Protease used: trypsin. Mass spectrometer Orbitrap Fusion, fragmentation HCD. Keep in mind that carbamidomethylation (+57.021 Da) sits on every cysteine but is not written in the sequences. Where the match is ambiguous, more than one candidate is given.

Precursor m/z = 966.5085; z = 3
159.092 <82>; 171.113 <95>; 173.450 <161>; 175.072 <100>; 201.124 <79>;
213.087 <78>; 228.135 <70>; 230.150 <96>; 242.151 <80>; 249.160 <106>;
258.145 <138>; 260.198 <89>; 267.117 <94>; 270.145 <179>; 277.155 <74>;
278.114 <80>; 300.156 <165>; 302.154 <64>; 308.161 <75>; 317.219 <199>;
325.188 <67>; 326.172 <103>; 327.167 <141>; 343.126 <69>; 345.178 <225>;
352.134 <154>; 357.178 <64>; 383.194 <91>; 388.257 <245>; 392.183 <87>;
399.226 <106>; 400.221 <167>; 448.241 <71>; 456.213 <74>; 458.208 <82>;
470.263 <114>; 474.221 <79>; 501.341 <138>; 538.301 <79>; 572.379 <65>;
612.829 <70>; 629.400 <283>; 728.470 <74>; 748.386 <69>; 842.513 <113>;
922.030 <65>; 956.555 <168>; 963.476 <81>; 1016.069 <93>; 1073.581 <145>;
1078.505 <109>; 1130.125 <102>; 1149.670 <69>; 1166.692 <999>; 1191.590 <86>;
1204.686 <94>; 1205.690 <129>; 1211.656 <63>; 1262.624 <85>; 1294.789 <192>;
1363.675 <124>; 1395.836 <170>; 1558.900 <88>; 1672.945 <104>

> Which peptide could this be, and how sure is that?
  SSIGMYLDTSGINYTKPINNVGALAGLK, 0.99

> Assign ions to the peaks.
internal IG: 171.11
b2: 175.07
internal SI: 201.12
internal IN: 228.14
internal TK: 230.15
internal GAL: 242.15
internal YL-CO: 249.16
internal SIG: 258.15
y2: 260.20
b3-H2O: 270.15
internal YL: 277.16
internal NY: 278.11
internal IGM: 302.15
y3: 317.22
internal PIN: 325.19
b4-H2O: 327.17
b4: 345.18
internal GMY: 352.13
y4: 388.26
internal YLD: 392.18
b5-H2O: 458.21
y10-NH3++: 470.26
y5: 501.34
internal PINNV: 538.30
y6: 572.38
y7: 629.40
y8: 728.47
y9: 842.51
y18++: 922.03
y10: 956.56
y20++: 1016.07
y21++: 1073.58
y22++: 1130.13
y12-NH3: 1149.67
y12: 1166.69
y23++: 1211.66
y13: 1294.79
y14: 1395.84
y15: 1558.90
y16: 1672.95

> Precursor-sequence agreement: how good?
The theoretical value, m/z 966.5074, yields a relative error of +1.1 ppm.

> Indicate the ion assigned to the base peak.
The ion y12 gives the peak at m/z 1166.692; it corresponds to the last 12 residues (PINNVGALAGLK), charge 1+.

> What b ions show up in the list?
b2 and b4.

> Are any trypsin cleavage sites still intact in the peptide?
No site was missed.